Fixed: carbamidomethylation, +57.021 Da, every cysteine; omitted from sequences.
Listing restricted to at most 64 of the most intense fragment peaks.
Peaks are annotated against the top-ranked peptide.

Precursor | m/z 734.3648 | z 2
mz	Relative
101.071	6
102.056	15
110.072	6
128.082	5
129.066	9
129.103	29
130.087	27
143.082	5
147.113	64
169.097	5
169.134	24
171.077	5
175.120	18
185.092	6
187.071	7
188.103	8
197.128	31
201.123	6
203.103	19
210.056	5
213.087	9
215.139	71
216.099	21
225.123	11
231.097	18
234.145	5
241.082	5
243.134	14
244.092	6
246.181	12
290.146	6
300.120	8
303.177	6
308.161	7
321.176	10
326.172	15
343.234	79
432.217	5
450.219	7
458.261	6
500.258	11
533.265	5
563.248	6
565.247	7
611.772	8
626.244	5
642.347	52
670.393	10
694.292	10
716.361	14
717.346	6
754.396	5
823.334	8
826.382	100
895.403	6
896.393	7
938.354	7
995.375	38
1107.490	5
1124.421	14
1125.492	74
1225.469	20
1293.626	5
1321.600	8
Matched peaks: 147.113 y1 | 246.181 y2 | 343.234 y3 | 458.261 y4 | 642.347 y6 | 216.099 b2 | 500.258 b4 | 826.382 b7 | 1125.492 b10 | 563.248 b10(2+) | 611.772 b11(2+) | 129.103 y1-18 | 130.087 y1-17 | 1107.490 b10-18 | 188.103 a2 | 169.134 int PV-28 | 185.092 int PS | 197.128 int PV | 213.087 int DP | 300.120 int DPS | 626.244 int PNDPSD | 101.071 Imm-Q
Ranked matches:
1) SQQRPNDPSDPVK	99%
PTMs: none; Molecular formula: C60H98N20O23; Monoisotopic mass: 1466.7114 Da; Error: +2.5 ppm; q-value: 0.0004; Organism: Caenorhabditis elegans

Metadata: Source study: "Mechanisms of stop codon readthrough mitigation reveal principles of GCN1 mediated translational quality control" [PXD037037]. Species in the dataset: Caenorhabditis elegans and Homo sapiens. Digestion of the proteins employed trypsin. Tandem mass spectra were obtained on Q Exactive HF by means of HCD fragmentation.